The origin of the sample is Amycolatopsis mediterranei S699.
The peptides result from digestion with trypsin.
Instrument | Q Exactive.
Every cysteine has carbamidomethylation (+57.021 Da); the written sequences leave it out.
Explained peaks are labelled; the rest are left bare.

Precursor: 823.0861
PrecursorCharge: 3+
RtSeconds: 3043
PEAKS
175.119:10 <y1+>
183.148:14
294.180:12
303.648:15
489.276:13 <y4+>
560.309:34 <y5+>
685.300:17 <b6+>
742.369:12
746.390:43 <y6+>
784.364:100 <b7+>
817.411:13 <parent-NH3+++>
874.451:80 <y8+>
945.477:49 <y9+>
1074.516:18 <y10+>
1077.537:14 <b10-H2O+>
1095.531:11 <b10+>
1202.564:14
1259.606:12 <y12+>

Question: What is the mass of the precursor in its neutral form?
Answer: From (m/z − 1.00728) × 3 we get 2466.236 Da.

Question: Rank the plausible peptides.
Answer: THLM[Oxidation]DAVPITLGQEAGAWASQVR, probability 99%

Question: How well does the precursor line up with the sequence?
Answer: Computed m/z 823.0848, giving +1.6 ppm error.